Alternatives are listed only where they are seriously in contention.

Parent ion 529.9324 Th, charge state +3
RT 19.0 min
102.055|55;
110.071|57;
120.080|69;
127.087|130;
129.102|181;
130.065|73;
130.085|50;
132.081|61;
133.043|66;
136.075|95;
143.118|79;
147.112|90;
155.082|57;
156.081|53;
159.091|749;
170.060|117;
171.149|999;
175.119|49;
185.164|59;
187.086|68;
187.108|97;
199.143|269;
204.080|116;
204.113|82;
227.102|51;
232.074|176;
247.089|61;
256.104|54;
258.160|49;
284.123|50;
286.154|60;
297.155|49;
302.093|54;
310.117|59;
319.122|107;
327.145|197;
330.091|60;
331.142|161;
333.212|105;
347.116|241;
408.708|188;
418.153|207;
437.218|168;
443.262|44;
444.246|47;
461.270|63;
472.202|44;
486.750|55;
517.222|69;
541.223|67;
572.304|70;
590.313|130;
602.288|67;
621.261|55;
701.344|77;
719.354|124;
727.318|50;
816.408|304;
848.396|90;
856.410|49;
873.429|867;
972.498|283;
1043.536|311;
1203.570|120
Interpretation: VVWC(cam)AVGPEEQK(cm)K [0.75]
Ions assigned:
102.055,E immonium
127.087,internal GP-CO
129.102,y1-H2O
130.085,y1-NH3
133.043,C(cam) immonium
147.112,y1
155.082,internal GP
159.091,W immonium
171.149,a2
199.143,b2
204.080,internal C(cam)A-CO
227.102,internal PE
232.074,internal C(cam)A
258.160,internal VW-CO
284.123,internal GPE
286.154,internal VW
319.122,internal WC(cam)-CO
331.142,internal C(cam)AV
333.212,y2
347.116,internal WC(cam)
408.708,y6^2
418.153,internal WC(cam)A
437.218,y7^2
443.262,y3-H2O
444.246,y3-NH3
461.270,y3
486.750,y8^2
517.222,internal VWC(cam)A
572.304,y4-H2O
590.313,y4
602.288,y10^2
701.344,y5-H2O
719.354,y5
816.408,y6
856.410,y7-NH3
873.429,y7
972.498,y8
1043.536,y9
1203.570,y10

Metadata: Protein cleavage by trypsin. Note that the instrument was Orbitrap Exploris 480.